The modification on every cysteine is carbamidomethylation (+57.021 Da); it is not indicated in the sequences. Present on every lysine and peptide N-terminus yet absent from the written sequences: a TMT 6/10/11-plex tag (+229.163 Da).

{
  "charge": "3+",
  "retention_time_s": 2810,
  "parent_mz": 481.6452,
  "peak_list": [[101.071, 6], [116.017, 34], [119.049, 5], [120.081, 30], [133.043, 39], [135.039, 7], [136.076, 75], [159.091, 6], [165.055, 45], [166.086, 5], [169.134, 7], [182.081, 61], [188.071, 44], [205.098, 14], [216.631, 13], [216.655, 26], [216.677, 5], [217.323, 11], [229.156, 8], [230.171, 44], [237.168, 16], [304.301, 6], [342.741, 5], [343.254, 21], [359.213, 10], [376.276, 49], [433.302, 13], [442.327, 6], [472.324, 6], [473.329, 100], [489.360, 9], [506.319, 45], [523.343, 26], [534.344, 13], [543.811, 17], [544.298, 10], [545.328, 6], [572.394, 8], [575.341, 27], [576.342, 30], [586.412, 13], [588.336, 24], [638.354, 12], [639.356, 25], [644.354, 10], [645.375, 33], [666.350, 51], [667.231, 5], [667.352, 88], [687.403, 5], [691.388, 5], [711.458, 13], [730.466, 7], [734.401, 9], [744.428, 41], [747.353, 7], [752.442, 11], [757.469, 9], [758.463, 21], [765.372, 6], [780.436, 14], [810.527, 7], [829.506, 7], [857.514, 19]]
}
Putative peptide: MVQVGLLPK, 0.99
Modifications: only the fixed ones
Molecular formula: C61[13C]8H121N13[15N]2O15S
Monoisotopic mass: 1441.9096 Da
Backbone bonds with an ion: 6 of 8
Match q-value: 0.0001
Neutral mass: 1441.914 Da
Marked peaks: 101.071 -> Q immonium, 230.171 -> whole tag, 237.168 -> y2++, 376.276 -> y1, 473.329 -> y2, 586.412 -> y3, 588.336 -> b3, 687.403 -> b4, 744.428 -> b5, 857.514 -> b6

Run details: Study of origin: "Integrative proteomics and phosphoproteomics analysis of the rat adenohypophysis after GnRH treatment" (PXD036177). Sample source (organism): Rattus norvegicus. Experimental condition: material: adenohypophysis; multiplexed conditions: negative control and GnRH (gonadorelin) treated. Digestion protease: trypsin. MS2 spectra: HCD, acquired on Q Exactive HF.